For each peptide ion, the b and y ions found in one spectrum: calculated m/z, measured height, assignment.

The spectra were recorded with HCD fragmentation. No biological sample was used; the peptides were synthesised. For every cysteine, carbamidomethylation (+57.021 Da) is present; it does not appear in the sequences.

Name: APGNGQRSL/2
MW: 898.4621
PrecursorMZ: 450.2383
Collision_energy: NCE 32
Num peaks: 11
169.10 9 b2
219.13 2 y2
226.12 3 b3
340.16 2 b4
375.24 3 y3
414.72 96 y8 2+
503.29 4 y4
560.32 20 y5
674.36 26 y6
731.38 100 y7
828.43 11 y8

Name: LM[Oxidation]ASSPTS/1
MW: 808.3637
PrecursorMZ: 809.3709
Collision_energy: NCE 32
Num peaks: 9
207.10 9 y2
261.13 91 b2
304.15 100 y3
332.16 74 b3
391.18 32 y4
419.20 20 b4
506.23 17 b5
549.25 7 y6
704.33 2 b7

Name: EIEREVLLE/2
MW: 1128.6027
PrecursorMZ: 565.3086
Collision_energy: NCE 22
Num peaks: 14
148.06 52 y1
243.13 6 b2
261.14 61 y2
374.23 10 y3
378.70 7 b6 2+
435.24 21 b7 2+
491.78 19 b8 2+
528.28 2 b4
657.32 2 b5
756.39 24 b6
758.44 2 y6
869.47 100 b7
887.48 10 y7
982.56 52 b8

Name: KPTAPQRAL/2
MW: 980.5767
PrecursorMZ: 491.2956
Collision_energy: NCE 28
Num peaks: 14
226.15 29 b2
292.68 4 y5 2+
327.20 3 b3
328.20 2 y6 2+
359.24 2 y3
390.23 4 b7 2+
398.24 11 b4
425.75 4 b8 2+
427.25 72 y8 2+
487.30 1 y4
584.35 50 y5
655.39 27 y6
756.44 56 y7
853.49 100 y8

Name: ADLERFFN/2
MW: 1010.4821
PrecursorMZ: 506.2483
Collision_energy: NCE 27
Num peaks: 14
133.06 86 y1
187.07 48 b2
280.13 40 y2
300.16 8 b3
366.69 5 b6 2+
413.22 42 y6 2+
427.20 5 y3
583.30 42 y4
585.30 20 b5
712.34 100 y5
732.37 48 b6
825.43 93 y6
879.44 82 b7
940.45 40 y7

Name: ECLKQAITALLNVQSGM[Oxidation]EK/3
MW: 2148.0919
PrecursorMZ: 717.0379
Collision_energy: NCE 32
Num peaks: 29
147.11 9 y1
276.16 3 y2
290.08 12 b2
365.68 3 b6 2+
397.69 3 y7 2+
403.16 3 b3
422.22 7 b7 2+
423.19 4 y3
472.75 26 b8 2+
480.21 23 y4
508.27 62 b9 2+
511.25 2 y9 2+
564.81 29 b10 2+
567.24 52 y5
621.35 4 b11 2+
659.32 3 b5
695.30 62 y6
727.91 9 b13 2+
730.36 32 b6
794.37 41 y7
843.44 16 b7
908.41 100 y8
944.49 9 b8
1015.52 43 b9
1021.50 37 y9
1128.61 19 b10
1134.58 8 y10
1241.69 4 b11
1306.67 3 y12